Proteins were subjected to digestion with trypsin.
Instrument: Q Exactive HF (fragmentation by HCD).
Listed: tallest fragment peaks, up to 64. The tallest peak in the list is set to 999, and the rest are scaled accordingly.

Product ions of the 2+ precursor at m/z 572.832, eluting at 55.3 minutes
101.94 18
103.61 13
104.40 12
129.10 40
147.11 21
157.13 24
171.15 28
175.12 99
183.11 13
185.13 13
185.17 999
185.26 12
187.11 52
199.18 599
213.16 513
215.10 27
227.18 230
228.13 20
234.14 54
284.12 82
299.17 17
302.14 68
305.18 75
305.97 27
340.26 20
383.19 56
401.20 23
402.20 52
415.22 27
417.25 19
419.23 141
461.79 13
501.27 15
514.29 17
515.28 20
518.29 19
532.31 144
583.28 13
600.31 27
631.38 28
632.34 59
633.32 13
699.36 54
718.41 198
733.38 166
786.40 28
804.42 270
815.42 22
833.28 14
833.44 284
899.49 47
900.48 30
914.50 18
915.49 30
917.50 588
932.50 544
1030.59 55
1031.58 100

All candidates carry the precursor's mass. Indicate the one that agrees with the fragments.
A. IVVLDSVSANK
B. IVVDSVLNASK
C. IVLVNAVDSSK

B
b and y ions matched: 7 for A, 12 for B and 5 for C.

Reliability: confident, 99%
Labelled peaks: {"y1-H2O": 129.10, "y1": 147.11, "a2": 185.17, "internal-SV": 187.11, "b2": 213.16, "internal-VD": 215.10, "internal-LN": 228.13, "y2": 234.14, "internal-VDS-H2O": 284.12, "internal-LNA": 299.17, "internal-VDS": 302.14, "y3": 305.18, "internal-VVDS": 401.20, "y4-NH3": 402.20, "internal-DSVL": 415.22, "y4": 419.23, "b5": 514.29, "y5-NH3": 515.28, "y5": 532.31, "y6": 631.38, "y7": 718.41, "y8-H2O": 815.42, "y8": 833.44, "y9-H2O": 914.50, "y9-NH3": 915.49, "y9": 932.50, "y10": 1031.58}
Probably mixed in: IILATNTLER (2+, m/z 572.34): y1 175.12, b2 227.18, b3 340.26, y3 417.25, y4 518.29, y5 632.34, y6 733.38, y7 804.42, y8 917.50, y9 1030.59